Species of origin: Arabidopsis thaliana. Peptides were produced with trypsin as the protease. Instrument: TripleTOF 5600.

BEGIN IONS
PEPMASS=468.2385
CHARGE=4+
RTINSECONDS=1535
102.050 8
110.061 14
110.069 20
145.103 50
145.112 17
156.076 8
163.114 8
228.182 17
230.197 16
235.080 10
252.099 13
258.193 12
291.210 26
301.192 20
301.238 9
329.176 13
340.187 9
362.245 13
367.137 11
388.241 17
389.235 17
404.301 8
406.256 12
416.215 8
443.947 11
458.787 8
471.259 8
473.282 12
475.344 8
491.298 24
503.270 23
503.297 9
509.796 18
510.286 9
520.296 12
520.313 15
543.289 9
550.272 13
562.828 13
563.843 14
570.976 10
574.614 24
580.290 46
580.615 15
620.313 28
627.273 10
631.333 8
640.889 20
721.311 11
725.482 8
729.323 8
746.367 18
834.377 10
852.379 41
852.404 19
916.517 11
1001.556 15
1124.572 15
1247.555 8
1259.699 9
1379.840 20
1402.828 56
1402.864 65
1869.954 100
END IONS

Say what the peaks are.
| m/z | ion |
|---|---|
| 110.069 | imm. H |
| 230.197 | a1 |
| 258.193 | b1 |
| 367.137 | NHD internal |
| 389.235 | b2 |
| 503.270 | b3 |
| 580.290 | b12+++ |
| 620.313 | y9++ |
| 627.273 | y5 |
| 631.333 | b4 |
| 729.323 | b5-NH3 |
| 746.367 | b5 |
| 834.377 | y7-H2O |
| 852.379 | y7 |
| 1124.572 | y8 |

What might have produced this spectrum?
(+144.10)-LMNQDK(+144.10)PQNHDEL
Estimated probability: 99%

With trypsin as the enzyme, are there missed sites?
Zero missed sites.

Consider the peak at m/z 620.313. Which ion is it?
m/z: 620.313 | Ion: y9++ | Description: the last 9 residues (DKPQNHDEL), charge 2+

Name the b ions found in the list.
b1, b2, b3, b4, b5 and b12.

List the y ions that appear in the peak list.
y5, y7, y8 and y9.